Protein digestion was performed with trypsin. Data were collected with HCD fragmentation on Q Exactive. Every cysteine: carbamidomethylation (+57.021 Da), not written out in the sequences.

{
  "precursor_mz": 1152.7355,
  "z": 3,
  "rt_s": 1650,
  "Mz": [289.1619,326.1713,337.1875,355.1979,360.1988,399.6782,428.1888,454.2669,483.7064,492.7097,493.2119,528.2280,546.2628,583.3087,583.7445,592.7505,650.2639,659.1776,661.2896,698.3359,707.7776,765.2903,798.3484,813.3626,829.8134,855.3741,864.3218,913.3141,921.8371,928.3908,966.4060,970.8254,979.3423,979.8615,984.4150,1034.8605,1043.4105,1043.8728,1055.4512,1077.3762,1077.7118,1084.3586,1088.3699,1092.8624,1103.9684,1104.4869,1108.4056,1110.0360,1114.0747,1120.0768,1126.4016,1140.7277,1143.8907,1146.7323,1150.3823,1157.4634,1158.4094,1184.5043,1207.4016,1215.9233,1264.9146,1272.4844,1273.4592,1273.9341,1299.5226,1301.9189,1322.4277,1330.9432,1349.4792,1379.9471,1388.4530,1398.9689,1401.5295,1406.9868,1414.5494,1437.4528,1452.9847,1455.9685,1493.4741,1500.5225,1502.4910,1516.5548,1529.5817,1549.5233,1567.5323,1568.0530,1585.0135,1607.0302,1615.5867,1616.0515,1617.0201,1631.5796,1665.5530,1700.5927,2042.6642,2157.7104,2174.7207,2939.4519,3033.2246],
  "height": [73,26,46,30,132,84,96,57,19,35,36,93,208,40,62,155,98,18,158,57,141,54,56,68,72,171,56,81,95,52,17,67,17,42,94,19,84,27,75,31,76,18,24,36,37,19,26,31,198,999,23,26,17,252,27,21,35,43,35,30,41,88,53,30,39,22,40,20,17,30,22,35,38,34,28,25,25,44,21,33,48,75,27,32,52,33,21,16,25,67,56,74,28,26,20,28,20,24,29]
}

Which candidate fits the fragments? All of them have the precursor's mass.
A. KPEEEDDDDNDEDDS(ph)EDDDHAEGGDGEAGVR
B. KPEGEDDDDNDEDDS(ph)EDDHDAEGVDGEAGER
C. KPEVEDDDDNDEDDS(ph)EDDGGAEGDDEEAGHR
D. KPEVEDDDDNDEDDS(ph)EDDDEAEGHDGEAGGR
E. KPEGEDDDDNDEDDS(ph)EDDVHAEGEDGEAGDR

KPEVEDDDDNDEDDS(ph)EDDDEAEGHDGEAGGR, candidate D. In terms of matched b and y ions, the counts are 2 for A, 2 for B, 32 for C, 44 for D and 2 for E.

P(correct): 99%
Ions assigned:
289.1619,y3+
360.1988,y4+
546.2628,y6+
661.2896,y7+
798.3484,y8+
399.6782,y8++
855.3741,y9+
428.1888,y9++
984.4150,y10+
492.7097,y10++
1055.4512,y11+
528.2280,y11++
1184.5043,y12+
592.7505,y12++
1299.5226,y13+
650.2639,y13++
1414.5494,y14+
707.7776,y14++
1529.5817,y15+
765.2903,y15++
829.8134,y16++
913.3141,y17++
970.8254,y18++
1092.8624,y20++
1150.3823,y21++
1207.4016,y22++
1264.9146,y23++
1322.4277,y24++
1379.9471,y25++
1437.4528,y26++
1110.0360,y30+++
355.1979,b3+
454.2669,b4+
583.3087,b5+
698.3359,b6+
813.3626,b7+
928.3908,b8+
1043.4105,b9+
1157.4634,b10+
1272.4844,b11+
1401.5295,b12+
1516.5548,b13+
1631.5796,b14+
2042.6642,b17+
1455.9685,b25++
966.4060,y10-H2O+
483.7064,y10-H2O++
583.7445,y12-H2O++
864.3218,y17-H3PO4++
921.8371,y18-H3PO4++
979.3423,y19-H3PO4++
1043.8728,y20-H3PO4++
1084.3586,y20-NH3++
1158.4094,y22-H3PO4++
1215.9233,y23-H3PO4++
1330.9432,y25-H3PO4++
1388.4530,y26-H3PO4++
1452.9847,y27-H3PO4++
1607.0302,y29-H2O++
337.1875,b3-H2O+
1700.5927,b15-H3PO4+
2174.7207,b19-H3PO4+
1349.4792,b24-H3PO4++
1406.9868,b25-H3PO4++
1120.0768,prec-H3PO4+++
1146.7323,prec-H2O+++
326.1713,int PEV
493.2119,y10++ iso1